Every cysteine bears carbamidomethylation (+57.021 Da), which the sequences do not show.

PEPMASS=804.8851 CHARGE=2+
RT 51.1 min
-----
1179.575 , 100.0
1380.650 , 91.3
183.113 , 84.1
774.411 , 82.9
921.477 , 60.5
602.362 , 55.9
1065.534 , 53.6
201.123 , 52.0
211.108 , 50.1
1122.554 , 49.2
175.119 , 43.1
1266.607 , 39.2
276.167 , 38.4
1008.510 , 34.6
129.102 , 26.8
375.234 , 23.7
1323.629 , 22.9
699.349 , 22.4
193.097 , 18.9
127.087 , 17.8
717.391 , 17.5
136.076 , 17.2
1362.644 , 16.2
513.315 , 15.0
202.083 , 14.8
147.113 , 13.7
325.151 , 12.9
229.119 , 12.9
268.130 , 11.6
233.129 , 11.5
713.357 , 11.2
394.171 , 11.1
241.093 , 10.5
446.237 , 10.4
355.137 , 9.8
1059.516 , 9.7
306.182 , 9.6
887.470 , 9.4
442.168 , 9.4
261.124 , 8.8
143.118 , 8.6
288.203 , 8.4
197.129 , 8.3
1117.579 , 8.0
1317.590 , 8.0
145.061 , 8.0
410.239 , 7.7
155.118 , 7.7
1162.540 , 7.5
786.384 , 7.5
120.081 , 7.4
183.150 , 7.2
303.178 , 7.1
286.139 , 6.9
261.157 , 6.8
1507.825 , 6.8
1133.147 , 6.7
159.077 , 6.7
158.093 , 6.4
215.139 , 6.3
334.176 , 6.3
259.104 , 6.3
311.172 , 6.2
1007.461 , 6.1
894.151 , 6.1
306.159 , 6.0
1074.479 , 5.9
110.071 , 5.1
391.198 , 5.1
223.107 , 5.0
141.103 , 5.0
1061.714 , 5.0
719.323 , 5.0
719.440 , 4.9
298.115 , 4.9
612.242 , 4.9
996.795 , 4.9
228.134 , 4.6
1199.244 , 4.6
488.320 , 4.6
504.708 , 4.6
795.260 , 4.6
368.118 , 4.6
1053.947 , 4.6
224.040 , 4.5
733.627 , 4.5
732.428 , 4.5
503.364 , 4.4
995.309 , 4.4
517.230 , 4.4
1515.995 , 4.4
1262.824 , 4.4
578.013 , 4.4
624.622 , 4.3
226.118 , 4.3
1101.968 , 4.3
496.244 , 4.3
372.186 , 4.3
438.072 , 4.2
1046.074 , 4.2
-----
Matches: {"(ac)-SVGGSGGGSFGDNLVTR": 0.99}
Mods: acetylation on the N-terminus | Elemental formula: C66H105N21O26 | Monoisotopic mass: 1607.7540 Da | Precursor error: +1.0 ppm | Cleavages seen: 15 of 16 | Neutral mass: 1607.756 Da
Peak annotations: 175.119 is y1 | 276.167 is y2 | 375.234 is y3 | 488.320 is y4 | 602.362 is y5 | 717.391 is y6 | 774.411 is y7 | 921.477 is y8 | 1008.510 is y9 | 1065.534 is y10 | 1122.554 is y11 | 1179.575 is y12 | 1266.607 is y13 | 1323.629 is y14 | 1380.650 is y15 | 229.119 is b2 | 286.139 is b3 | 158.093 is y1-NH3 | 496.244 is y9-NH3++ | 1162.540 is y12-NH3 | 1362.644 is y15-H2O | 211.108 is b2-H2O | 268.130 is b3-H2O | 325.151 is b4-H2O | 201.123 is a2 | 145.061 is internal-GS | 202.083 is internal-GGS | 228.134 is internal-NL | 259.104 is internal-GGSG | 120.081 is Imm-F

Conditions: Material from Homo sapiens was analysed. Recorded for this sample: clinical group: histologically normal; time: adult; material: heart; extract: SDS-PAGE gel protein fractionation; method: gel fractionation, LTQ Orbitrap Elite; fraction: 10. For digestion, trypsin was used. Fragmentation | HCD.